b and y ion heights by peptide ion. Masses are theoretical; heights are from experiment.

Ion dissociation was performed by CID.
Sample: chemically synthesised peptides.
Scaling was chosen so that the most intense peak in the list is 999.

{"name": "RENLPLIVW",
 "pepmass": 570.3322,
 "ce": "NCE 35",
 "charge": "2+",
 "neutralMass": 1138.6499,
 "peakList": [[983.556, 7, "y8"], [935.567, 999, "b8"], [854.513, 4, "y7"], [836.499, 725, "b7"], [723.415, 60, "b6"], [627.386, 129, "y5"], [610.331, 19, "b5"], [530.334, 5, "y4"], [513.278, 152, "b4"], [468.287, 822, "b8++"], [418.753, 119, "b7++"], [417.250, 54, "y3"], [400.194, 15, "b3"], [362.211, 17, "b6++"], [304.166, 444, "y2"], [286.151, 15, "b2"], [257.143, 10, "b4++"], [205.097, 475, "y1"]]}

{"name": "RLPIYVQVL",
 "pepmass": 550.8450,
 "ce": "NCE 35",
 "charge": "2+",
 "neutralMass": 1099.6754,
 "peakList": [[969.588, 24, "b8"], [870.520, 353, "b7"], [831.497, 17, "y7"], [742.461, 154, "b6"], [734.445, 2, "y6"], [643.393, 73, "b5"], [621.361, 29, "y5"], [485.298, 999, "b8++"], [480.329, 46, "b4"], [458.297, 42, "y4"], [435.763, 117, "b7++"], [371.734, 39, "b6++"], [367.245, 2, "b3"], [359.229, 67, "y3"], [322.200, 3, "b5++"], [270.192, 14, "b2"], [231.170, 137, "y2"]]}

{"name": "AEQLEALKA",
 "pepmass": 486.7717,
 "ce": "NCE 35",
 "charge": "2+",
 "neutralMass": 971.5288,
 "peakList": [[901.499, 1, "y8"], [883.488, 58, "b8"], [772.456, 331, "y7"], [755.393, 958, "b7"], [644.398, 150, "y6"], [642.309, 130, "b6"], [571.272, 344, "b5"], [531.314, 121, "y5"], [451.253, 110, "y8++"], [442.248, 999, "b8++"], [442.230, 999, "b4"], [402.271, 166, "y4"], [386.732, 195, "y7++"], [331.234, 60, "y3"], [329.146, 99, "b3"], [266.160, 2, "y5++"], [218.150, 394, "y2"], [201.639, 17, "y4++"], [201.087, 213, "b2"]]}

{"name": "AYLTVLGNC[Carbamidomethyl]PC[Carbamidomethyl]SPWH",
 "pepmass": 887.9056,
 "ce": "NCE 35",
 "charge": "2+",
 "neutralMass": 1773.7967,
 "peakList": [[1619.734, 76, "b14"], [1540.703, 16, "y13"], [1427.620, 72, "y12"], [1336.602, 205, "b12"], [1326.572, 51, "y11"], [1249.570, 123, "b11"], [1227.503, 296, "y10"], [1114.419, 549, "y9"], [1089.540, 16, "b10"], [1057.398, 109, "y8"], [992.487, 238, "b9"], [943.355, 120, "y7"], [852.387, 232, "y14++"], [832.456, 214, "b8"], [783.324, 359, "y6"], [718.413, 71, "b7"], [714.313, 999, "y12++"], [686.271, 108, "y5"], [661.392, 240, "b6"], [614.255, 44, "y10++"], [548.308, 60, "b5"], [529.203, 19, "y8++"], [526.241, 93, "y4"], [472.181, 19, "y7++"], [449.239, 33, "b4"], [439.209, 140, "y3"], [348.192, 27, "b3"], [342.156, 82, "y2"]]}